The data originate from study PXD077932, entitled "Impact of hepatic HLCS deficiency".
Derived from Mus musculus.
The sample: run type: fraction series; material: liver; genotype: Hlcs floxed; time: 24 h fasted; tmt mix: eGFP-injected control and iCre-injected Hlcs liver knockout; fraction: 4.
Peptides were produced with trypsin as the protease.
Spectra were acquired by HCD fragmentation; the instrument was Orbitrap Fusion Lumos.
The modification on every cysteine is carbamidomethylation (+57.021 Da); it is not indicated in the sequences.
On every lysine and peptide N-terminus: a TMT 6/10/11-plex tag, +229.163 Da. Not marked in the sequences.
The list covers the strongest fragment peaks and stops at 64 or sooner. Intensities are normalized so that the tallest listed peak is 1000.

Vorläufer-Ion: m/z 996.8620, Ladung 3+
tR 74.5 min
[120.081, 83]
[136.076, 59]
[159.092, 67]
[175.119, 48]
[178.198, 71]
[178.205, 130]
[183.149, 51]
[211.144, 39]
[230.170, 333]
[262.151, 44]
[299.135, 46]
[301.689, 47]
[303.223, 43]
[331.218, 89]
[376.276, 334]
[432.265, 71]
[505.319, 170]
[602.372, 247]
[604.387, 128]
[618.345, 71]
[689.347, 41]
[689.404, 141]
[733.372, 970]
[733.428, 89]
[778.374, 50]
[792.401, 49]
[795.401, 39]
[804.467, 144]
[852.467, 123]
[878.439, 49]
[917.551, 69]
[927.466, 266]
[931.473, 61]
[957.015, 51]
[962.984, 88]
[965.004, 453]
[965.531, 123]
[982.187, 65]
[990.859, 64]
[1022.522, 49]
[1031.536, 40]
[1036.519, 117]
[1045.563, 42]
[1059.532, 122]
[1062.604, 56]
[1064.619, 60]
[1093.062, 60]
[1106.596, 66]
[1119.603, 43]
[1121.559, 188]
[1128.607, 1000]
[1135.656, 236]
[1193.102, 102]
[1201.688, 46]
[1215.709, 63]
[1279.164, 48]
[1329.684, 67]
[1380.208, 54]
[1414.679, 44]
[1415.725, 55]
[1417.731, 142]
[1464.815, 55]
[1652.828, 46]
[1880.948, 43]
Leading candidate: TTWDPTQPPRDLTDAFLAEVEK (confidence 0.99)
Mods: only the fixed ones | Chemical formula: C129[13C]8H212N30[15N]2O42 | Precursor mass error: -0.1 ppm | Cleavages seen: 15 of 21 | Measured neutral mass: 2987.564 Da | Residues whose order the peaks leave open: P5-T6, P8-D11, L12-D14
Peak labels:
mz,ion
120.08,F immonium
159.09,W immonium
230.17,whole tag
303.22,a1
331.22,b1
376.28,y1
432.27,b2
505.32,y2
604.39,y3
618.35,b3
733.37,b4
733.43,y4
804.47,y5
917.55,y6
927.47,b14++
931.47,b6
957.02,y15-NH3++
962.98,b15++
965.53,y15++
990.86,precursor-H2O+++
1031.54,a7
1036.52,b16++
1059.53,b7
1064.62,y7
1093.06,b17++
1119.60,y18-H2O++
1128.61,y18++
1135.66,y8
1193.10,b19++
1279.16,y20++
1329.68,y21++
1464.82,y11